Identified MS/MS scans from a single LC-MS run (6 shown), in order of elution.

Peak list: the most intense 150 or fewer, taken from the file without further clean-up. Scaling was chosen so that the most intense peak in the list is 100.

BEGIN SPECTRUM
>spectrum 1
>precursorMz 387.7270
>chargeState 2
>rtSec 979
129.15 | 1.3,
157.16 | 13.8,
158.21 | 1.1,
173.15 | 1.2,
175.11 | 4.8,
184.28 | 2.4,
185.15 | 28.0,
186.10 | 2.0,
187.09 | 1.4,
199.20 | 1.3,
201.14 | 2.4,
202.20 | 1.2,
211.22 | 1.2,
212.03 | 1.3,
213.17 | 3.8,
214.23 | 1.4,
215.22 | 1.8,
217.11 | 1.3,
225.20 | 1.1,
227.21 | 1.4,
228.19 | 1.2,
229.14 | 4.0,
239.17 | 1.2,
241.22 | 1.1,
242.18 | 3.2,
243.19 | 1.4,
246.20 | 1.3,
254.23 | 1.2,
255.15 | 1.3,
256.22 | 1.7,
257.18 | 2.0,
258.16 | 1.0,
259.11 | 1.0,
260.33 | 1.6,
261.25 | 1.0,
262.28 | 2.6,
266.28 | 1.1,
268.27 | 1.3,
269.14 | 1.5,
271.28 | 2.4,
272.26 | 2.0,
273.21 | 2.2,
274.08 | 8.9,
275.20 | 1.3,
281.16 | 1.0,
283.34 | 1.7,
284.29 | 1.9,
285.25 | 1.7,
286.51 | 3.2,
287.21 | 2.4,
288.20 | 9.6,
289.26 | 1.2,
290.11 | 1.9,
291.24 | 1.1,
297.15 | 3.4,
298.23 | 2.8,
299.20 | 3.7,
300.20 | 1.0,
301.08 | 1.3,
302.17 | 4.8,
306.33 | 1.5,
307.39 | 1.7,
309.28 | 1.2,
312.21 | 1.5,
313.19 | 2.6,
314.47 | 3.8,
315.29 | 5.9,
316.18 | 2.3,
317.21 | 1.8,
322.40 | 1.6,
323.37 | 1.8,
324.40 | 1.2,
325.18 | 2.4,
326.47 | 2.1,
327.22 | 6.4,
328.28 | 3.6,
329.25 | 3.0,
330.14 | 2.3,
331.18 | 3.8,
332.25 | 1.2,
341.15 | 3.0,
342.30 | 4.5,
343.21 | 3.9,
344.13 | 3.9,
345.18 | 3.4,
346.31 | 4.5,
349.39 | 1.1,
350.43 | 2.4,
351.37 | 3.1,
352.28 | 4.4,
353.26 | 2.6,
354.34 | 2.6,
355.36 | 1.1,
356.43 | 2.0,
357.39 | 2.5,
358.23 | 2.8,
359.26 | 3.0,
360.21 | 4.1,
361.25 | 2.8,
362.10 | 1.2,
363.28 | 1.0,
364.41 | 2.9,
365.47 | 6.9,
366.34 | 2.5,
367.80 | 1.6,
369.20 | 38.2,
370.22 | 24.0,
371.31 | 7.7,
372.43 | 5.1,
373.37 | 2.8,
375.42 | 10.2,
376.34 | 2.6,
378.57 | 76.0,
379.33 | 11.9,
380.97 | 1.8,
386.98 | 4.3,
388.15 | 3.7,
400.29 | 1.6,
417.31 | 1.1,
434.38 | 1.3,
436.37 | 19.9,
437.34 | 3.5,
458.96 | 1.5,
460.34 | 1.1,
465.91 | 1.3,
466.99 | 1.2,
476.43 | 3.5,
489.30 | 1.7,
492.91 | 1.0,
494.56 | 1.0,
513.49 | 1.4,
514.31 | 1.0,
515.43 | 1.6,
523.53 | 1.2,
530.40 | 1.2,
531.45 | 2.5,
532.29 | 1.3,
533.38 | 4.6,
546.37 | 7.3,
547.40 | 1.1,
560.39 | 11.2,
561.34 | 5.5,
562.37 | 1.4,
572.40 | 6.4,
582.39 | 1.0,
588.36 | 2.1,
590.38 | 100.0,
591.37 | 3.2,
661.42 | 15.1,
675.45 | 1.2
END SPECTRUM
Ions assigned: 157.16 a2 or y1-H2O | 175.11 y1 | 185.15 b2 | 242.18 b3 | 262.28 y2 | 299.20 b4 | 358.23 y3-NH3 | 375.42 y3 | 376.34 y3 isotope | 378.57 p-H2O 2+ | 476.43 y4 | 533.38 y5 | 590.38 y6 | 591.37 y6 isotope | 661.42 y7
Candidate: LAGGTLSR
Confidence: confident, 99%
Elemental formula: C32H59N11O11
Mass error: -0.1 ppm
Explained intensity: 40%
Observed mass: 773.439 Da

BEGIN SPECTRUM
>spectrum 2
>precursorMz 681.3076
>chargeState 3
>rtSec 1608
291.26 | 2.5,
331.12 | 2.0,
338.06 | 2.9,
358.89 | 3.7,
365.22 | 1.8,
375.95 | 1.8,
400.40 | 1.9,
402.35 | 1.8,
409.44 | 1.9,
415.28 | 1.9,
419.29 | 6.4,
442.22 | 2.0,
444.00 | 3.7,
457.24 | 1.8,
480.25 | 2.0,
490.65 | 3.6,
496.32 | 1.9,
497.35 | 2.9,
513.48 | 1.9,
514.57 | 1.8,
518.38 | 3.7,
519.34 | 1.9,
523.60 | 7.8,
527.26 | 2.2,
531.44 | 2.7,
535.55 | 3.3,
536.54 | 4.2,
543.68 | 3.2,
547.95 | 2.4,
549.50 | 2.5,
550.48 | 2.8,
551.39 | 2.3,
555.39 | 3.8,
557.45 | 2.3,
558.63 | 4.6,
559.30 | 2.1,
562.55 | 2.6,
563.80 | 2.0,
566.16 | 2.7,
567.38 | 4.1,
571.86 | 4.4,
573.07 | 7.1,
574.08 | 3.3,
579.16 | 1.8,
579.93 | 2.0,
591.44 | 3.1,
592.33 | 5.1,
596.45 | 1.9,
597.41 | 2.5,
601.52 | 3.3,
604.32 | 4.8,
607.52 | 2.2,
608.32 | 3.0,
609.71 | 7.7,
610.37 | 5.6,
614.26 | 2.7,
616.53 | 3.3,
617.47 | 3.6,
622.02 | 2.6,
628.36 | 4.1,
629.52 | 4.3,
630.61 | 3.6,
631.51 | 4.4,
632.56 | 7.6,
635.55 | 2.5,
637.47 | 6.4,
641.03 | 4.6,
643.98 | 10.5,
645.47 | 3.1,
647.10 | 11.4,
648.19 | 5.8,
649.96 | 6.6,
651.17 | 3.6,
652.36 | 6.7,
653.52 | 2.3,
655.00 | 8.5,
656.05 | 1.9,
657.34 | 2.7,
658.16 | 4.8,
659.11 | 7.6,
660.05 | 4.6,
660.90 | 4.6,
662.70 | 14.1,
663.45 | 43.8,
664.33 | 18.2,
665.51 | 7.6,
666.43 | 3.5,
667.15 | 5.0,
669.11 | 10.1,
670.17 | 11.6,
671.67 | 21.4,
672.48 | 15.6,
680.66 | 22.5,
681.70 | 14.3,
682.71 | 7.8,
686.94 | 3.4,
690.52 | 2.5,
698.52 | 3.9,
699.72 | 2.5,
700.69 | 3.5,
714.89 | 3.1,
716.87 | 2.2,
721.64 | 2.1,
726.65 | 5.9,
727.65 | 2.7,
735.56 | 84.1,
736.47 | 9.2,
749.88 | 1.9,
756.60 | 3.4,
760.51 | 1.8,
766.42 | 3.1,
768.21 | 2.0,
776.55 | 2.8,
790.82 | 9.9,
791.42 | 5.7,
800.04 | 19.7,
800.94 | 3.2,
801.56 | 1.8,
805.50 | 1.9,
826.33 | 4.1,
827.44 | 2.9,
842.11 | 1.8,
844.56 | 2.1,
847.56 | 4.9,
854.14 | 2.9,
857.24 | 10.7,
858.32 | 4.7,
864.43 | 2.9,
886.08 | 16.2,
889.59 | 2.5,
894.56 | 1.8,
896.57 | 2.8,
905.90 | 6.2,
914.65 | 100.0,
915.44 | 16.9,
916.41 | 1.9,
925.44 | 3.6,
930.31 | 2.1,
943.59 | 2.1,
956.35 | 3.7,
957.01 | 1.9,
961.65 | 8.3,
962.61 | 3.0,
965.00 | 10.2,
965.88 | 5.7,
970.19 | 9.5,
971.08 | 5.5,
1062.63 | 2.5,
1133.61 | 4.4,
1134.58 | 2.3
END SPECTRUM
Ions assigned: 573.07 b6 | 574.08 b6 isotope | 663.45 b13-H2O 2+ | 670.17 b7 | 735.56 y13 2+ | 790.82 y14-H2O 2+ | 800.04 y14 2+ | 857.24 y15 2+ | 886.08 y16 2+ | 914.65 y17 2+ | 965.00 y18 2+
Candidate: LTGGDEPDDNLDTAHTTNR
Confidence: confident, 99%
Elemental formula: C81H128N26O36
Mass error: +1.2 ppm
Explained intensity: 34%
Taxon: Haloferax volcanii
Observed mass: 2040.901 Da

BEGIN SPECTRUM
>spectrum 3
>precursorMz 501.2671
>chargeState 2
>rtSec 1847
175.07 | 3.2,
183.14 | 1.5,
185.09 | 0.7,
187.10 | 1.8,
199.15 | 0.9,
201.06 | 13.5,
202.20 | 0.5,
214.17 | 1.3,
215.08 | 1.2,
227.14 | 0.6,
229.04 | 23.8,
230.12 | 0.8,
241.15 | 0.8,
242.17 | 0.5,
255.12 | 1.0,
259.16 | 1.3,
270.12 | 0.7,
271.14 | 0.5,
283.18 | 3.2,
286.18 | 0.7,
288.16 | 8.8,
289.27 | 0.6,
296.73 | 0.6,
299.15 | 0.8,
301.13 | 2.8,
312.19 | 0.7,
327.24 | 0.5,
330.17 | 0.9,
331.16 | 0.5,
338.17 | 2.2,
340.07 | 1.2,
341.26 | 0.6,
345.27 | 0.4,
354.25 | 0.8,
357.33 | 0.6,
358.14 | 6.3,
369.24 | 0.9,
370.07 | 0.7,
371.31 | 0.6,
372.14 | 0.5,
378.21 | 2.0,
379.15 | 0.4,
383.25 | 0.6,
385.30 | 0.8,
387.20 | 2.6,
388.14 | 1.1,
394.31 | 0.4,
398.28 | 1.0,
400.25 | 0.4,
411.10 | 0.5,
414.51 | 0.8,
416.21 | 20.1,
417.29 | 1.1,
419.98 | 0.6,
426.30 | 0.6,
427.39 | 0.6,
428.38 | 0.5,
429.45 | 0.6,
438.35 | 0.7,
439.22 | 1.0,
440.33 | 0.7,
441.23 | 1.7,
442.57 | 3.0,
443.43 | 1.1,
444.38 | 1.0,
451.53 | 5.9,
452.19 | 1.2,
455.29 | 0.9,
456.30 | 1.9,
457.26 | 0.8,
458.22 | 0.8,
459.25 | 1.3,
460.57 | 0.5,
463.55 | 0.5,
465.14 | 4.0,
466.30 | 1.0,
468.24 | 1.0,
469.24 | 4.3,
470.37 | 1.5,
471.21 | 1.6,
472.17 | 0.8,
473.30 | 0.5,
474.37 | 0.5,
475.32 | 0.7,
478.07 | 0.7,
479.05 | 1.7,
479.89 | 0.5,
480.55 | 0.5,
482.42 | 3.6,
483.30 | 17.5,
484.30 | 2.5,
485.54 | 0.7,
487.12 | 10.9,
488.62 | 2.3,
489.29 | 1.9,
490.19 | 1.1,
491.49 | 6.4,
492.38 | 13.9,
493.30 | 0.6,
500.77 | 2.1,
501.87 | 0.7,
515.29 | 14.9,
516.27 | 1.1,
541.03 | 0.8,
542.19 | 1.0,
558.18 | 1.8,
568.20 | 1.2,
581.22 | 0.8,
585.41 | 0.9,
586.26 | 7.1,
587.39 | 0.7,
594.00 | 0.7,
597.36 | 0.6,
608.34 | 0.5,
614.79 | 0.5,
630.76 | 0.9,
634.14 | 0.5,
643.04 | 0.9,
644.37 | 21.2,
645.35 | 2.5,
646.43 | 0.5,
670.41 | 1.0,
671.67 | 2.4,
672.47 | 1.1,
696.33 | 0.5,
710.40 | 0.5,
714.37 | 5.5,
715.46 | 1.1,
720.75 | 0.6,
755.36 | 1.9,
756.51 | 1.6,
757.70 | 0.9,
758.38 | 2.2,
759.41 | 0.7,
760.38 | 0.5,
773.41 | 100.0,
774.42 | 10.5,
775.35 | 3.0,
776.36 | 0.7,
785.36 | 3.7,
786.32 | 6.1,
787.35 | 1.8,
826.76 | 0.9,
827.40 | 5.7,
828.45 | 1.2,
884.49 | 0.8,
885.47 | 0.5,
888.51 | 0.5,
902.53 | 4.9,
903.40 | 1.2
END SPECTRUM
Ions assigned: 175.07 y1 | 201.06 a2 | 229.04 b2 | 288.16 y2 | 358.14 b3 | 387.20 y6 2+ | 416.21 y3 | 417.29 y3 isotope | 469.24 b4-H2O | 470.37 b4-H2O isotope | 487.12 b4 | 492.38 p-H2O 2+ | 515.29 y4 | 516.27 y4 isotope | 586.26 b5 | 587.39 b5 isotope | 644.37 y5 | 645.35 y5 isotope | 714.37 b6 | 715.46 b6 isotope | 773.41 y6 | 774.42 y6 isotope | 827.40 b7 | 828.45 b7 isotope | 902.53 y7 | 903.40 y7 isotope
Candidate: VEEEVQIR
Confidence: confident, 99%
Elemental formula: C42H72N12O16
Mass error: +0.7 ppm
Explained intensity: 64%
Taxon: Haloferax volcanii
Observed mass: 1000.520 Da

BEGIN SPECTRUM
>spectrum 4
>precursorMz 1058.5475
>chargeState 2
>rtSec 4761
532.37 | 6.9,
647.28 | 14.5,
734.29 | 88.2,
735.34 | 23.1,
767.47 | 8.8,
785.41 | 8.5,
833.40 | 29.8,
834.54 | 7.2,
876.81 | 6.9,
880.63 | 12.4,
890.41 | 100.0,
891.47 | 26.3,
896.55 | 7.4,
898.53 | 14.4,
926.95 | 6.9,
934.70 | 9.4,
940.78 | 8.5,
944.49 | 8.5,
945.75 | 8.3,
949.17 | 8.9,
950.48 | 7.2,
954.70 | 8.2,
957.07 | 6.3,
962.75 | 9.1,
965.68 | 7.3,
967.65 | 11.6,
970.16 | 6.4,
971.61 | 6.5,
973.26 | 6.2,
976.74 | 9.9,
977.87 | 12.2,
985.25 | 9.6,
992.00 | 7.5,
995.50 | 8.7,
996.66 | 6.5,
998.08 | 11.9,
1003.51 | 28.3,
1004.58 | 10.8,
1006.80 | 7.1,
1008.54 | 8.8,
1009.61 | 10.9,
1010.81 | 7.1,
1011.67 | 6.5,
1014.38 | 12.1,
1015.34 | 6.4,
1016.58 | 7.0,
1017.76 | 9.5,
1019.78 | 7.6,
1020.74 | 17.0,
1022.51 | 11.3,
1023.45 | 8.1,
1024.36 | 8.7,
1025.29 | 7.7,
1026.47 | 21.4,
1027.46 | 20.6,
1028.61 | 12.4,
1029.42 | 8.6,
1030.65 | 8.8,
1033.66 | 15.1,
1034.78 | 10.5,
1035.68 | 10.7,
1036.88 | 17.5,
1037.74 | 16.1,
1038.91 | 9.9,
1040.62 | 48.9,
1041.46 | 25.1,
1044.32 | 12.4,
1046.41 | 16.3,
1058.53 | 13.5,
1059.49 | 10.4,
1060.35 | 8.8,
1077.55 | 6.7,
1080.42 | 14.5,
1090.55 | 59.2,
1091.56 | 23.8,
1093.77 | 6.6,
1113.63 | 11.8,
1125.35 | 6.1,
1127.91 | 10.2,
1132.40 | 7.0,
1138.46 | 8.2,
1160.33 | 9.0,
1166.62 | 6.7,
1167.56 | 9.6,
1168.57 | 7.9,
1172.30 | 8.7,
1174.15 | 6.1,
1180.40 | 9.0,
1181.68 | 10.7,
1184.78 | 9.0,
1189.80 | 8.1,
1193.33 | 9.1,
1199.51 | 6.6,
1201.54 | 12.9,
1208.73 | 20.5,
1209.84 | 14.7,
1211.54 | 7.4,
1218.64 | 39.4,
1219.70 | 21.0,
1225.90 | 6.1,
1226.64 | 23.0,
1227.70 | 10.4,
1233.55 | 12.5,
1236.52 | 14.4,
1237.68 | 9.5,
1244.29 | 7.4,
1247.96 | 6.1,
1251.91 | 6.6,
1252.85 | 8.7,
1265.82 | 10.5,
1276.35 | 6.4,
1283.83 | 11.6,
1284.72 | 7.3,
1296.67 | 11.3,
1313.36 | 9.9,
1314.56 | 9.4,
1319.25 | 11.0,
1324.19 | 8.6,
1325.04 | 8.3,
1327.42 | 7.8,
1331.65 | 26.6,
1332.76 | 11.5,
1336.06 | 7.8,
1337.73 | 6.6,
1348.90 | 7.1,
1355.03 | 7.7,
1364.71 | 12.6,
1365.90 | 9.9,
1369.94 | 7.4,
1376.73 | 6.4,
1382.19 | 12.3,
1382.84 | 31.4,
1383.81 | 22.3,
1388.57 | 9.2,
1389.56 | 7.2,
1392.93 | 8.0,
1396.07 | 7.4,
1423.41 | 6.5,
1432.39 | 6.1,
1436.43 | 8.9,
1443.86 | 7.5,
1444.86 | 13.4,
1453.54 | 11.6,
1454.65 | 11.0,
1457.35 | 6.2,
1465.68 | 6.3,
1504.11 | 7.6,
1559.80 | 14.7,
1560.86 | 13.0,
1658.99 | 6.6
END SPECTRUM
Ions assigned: 532.37 y4 | 647.28 y5 | 734.29 y6 | 735.34 y6 isotope | 767.47 b7-H2O | 785.41 b7 | 833.40 y7 | 834.54 y7 isotope | 890.41 y8 | 891.47 y8 isotope | 898.53 b8 | 1003.51 y9 | 1004.58 y9 isotope | 1008.54 b9-H2O | 1026.47 b9 | 1090.55 y10 | 1091.56 y10 isotope | 1113.63 b10 | 1201.54 y11-NH3 | 1218.64 y11 | 1219.70 y11 isotope | 1226.64 b11 | 1227.70 b11 isotope | 1331.65 y12 | 1332.76 y12 isotope | 1364.71 b13-H2O | 1365.90 b13-H2O isotope | 1382.84 b13 | 1383.81 b13 isotope | 1444.86 y13 | 1559.80 y14 | 1560.86 y14 isotope | 1658.99 y15
Candidate: TQEVVDLLQSLGVSDDIER
Confidence: probable, 90%
Elemental formula: C89H150N24O35
Mass error: +5.2 ppm
Explained intensity: 40%
Taxon: Haloferax volcanii
Observed mass: 2115.080 Da

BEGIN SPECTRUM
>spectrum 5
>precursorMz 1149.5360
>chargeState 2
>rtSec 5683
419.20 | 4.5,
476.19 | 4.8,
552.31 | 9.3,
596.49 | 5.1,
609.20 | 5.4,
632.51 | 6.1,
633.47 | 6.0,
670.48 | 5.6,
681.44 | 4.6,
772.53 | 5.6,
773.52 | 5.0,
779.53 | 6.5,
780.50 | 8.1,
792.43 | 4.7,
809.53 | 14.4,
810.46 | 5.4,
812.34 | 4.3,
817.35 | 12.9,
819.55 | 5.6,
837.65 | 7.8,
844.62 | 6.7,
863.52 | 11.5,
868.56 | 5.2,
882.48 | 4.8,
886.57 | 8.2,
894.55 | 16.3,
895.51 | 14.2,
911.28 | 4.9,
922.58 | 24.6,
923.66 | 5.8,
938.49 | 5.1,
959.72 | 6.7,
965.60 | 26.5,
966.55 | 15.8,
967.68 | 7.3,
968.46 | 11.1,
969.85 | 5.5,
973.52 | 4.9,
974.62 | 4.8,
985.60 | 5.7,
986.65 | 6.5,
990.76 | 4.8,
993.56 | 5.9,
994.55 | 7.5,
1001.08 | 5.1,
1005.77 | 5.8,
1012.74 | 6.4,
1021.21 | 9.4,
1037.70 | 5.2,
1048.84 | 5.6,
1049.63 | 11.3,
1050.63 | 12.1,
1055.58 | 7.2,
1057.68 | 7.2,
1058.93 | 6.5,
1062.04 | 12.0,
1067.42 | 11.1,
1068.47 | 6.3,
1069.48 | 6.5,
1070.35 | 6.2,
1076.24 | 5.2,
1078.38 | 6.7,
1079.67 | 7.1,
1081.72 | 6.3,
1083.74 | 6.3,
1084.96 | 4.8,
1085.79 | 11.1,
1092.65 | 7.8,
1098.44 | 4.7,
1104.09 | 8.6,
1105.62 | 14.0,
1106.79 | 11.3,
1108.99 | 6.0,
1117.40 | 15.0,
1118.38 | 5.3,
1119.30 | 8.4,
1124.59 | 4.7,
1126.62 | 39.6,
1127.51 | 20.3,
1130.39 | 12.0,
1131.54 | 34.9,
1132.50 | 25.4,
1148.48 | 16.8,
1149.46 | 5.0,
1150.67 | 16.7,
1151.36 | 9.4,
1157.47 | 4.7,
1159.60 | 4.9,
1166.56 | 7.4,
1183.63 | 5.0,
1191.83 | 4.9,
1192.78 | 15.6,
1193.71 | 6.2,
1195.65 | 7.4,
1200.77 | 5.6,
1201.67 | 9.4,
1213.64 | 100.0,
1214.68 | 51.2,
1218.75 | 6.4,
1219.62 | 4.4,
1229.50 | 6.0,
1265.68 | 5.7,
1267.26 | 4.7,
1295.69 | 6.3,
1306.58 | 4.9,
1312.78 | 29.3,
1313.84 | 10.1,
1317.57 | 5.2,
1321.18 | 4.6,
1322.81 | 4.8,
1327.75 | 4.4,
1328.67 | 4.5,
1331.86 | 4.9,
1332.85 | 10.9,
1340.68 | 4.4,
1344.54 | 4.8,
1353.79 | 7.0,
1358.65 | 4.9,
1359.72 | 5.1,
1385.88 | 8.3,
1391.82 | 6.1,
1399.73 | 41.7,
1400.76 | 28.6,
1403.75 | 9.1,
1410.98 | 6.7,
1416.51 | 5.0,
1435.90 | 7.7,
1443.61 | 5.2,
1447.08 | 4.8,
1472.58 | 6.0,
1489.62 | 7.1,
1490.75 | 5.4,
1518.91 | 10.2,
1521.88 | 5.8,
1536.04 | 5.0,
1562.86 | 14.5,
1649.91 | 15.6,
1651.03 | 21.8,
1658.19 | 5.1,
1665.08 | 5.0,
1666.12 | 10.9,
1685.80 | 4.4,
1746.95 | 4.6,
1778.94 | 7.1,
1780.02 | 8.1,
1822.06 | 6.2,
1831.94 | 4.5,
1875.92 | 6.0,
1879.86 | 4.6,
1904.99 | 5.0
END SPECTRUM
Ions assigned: 419.20 b4 | 552.31 y4 | 681.44 y5 | 792.43 y6-NH3 | 809.53 y6 | 810.46 y6 isotope | 922.58 y7 | 923.66 y7 isotope | 968.46 b9-H2O | 986.65 b9 | 1126.62 y9 | 1127.51 y9 isotope | 1195.65 y10-H2O | 1201.67 a12 | 1213.64 y10 | 1214.68 y10 isotope | 1295.69 y11-NH3 | 1312.78 y11 | 1313.84 y11 isotope | 1358.65 b13-H2O | 1399.73 y12 | 1400.76 y12 isotope | 1562.86 y13 | 1649.91 y14 | 1746.95 b16 | 1778.94 y15 | 1780.02 y15 isotope | 1875.92 b17
Candidate: M[Oxidation]LSATESYSVSGFLQEEFTR
Confidence: confident, 99%
Elemental formula: C100H152N24O36S
Mass error: +2.3 ppm
Explained intensity: 34%
Taxon: Haloferax volcanii
Observed mass: 2297.057 Da

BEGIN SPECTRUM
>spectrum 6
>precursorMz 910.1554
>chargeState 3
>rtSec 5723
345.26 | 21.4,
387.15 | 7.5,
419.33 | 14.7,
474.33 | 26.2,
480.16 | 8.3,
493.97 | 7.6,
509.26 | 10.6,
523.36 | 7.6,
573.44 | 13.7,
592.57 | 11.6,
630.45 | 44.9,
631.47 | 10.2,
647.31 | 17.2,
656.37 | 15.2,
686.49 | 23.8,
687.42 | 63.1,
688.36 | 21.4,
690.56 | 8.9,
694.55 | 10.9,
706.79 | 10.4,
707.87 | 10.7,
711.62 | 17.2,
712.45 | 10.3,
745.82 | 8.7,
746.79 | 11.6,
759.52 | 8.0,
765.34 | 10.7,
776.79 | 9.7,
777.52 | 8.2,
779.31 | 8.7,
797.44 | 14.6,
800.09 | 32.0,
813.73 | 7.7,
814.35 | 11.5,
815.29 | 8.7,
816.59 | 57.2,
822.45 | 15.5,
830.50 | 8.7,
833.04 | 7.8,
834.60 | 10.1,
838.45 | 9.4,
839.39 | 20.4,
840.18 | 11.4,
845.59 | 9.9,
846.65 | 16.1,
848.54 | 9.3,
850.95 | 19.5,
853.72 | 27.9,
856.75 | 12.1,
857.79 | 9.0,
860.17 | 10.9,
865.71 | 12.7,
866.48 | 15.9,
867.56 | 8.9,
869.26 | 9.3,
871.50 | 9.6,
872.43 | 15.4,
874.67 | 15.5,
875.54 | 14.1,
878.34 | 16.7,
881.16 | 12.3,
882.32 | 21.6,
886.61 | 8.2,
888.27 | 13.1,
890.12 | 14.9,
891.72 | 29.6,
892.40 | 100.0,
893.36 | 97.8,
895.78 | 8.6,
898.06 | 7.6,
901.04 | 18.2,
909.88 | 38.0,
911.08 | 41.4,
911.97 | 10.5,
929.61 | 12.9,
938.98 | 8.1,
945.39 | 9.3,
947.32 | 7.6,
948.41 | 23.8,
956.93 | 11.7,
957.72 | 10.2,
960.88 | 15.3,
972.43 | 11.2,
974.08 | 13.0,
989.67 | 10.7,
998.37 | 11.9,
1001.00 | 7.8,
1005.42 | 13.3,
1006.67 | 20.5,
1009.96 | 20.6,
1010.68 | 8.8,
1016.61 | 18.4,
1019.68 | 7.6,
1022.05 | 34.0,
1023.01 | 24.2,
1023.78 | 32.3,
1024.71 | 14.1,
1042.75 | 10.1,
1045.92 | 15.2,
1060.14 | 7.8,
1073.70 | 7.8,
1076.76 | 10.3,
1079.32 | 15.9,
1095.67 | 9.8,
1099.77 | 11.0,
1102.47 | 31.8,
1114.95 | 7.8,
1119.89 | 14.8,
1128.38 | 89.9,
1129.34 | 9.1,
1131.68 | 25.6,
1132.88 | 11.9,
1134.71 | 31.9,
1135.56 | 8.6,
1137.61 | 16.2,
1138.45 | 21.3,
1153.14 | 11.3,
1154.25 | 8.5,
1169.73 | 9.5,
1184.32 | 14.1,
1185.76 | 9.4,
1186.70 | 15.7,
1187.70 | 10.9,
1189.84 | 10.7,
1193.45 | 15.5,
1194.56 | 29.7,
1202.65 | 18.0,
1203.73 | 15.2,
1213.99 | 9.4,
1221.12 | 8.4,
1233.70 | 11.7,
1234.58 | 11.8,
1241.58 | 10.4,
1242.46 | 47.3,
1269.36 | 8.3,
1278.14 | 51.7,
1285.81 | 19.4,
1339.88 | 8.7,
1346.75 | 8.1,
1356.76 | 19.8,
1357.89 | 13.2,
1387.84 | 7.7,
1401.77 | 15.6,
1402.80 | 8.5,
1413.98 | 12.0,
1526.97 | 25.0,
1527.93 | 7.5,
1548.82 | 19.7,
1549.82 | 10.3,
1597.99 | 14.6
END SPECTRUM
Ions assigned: 345.26 y3 | 474.33 y4 | 573.44 y5 | 630.45 y6 | 631.47 y6 isotope | 687.42 y7 | 688.36 y7 isotope | 816.59 y8 | 853.72 y17 2+ | 929.61 y9 | 1006.67 b11-NH3 | 1016.61 y10 | 1023.78 b11 | 1024.71 b11 isotope | 1102.47 y23 2+ | 1128.38 b24 2+ | 1131.68 y11 | 1132.88 y11 isotope | 1137.61 y24 2+ | 1169.73 b12-NH3 | 1186.70 b12 | 1187.70 b12 isotope | 1202.65 y12 | 1203.73 y12 isotope | 1242.46 b26 2+ | 1278.14 b27 2+ | 1285.81 b13 | 1356.76 b14 | 1357.89 b14 isotope | 1526.97 b16 | 1527.93 b16 isotope | 1597.99 b17
Candidate: DLILANAGAAIYVAGLADSLEGGVEVAR
Confidence: confident, 99%
Elemental formula: C120H198N32O40
Mass error: +0.0 ppm
Explained intensity: 32%
Taxon: Haloferax volcanii
Observed mass: 2727.444 Da

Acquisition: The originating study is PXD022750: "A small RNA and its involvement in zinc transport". The biological source of the sample is Haloferax volcanii. Experimental condition: strain: H66; genotype: wild type; material: cells; extract: cytosolic fraction; medium: Hv-Ca medium with uracil; time: exponential phase (OD650 0.6-0.74). For digestion, trypsin was used. The mass spectrometer used was LTQ Orbitrap Velos, with CID as the fragmentation method. Fragment tolerance: 0.5 m/z.